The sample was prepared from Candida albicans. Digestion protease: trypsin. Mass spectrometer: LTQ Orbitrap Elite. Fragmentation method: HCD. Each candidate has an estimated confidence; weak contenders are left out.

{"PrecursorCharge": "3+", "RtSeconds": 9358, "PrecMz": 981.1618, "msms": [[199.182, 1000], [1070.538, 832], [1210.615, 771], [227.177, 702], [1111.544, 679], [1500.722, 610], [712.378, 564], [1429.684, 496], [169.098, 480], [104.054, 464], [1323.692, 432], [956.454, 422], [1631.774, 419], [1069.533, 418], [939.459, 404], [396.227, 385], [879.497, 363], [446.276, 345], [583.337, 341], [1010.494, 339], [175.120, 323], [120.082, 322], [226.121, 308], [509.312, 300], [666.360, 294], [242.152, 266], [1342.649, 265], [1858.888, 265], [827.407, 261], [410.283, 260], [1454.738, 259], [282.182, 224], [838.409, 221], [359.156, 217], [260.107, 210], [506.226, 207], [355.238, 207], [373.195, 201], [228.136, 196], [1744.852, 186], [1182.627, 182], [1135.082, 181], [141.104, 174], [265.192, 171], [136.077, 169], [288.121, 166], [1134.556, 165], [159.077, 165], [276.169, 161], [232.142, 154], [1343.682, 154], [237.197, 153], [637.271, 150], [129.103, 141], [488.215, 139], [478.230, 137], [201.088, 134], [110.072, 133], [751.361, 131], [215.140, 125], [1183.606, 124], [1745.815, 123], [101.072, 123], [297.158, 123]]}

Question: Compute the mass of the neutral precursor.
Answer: The calculation (m/z − 1.00728) × 3 returns 2940.464 Da.

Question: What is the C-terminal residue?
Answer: The residue is arginine (R).

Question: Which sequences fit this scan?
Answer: LLAGMSTGAPAINLMASC(+57.02)LLEDEHGITR
ID confidence: 0.99

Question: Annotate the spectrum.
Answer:
175.120  y1
276.169  y2
446.276  y4
583.337  y5
712.378  y6
827.407  y7
956.454  y8
1069.533  y9
1182.627  y10
1342.649  y11
1429.684  y12
1500.722  y13
1631.774  y14
1744.852  y15
1858.888  y16
1070.538  y19(2+)
1134.556  y21(2+)
227.177  b2
355.238  b4
199.182  a2
141.104  internal AP-28
169.098  internal AP
215.140  internal IT
226.121  internal GAP
228.136  internal IN
242.152  internal LAG
260.107  internal AGM
282.182  internal PAI
297.158  internal GAPA
373.195  internal LAGM
396.227  internal PAIN
509.312  internal PAINL
104.054  imm M
110.072  imm H
Probable second peptide in the scan: TGEAFMIVTATGDSTFVGR (2+), giving b2 159.077, y2 232.142, b3 288.121, b4 359.156, b5 506.226, b6 637.271, y6 666.360, y8 838.409, y9 939.459, y10 1010.494, y11 1111.544, y12 1210.615, y13 1323.692, y14 1454.738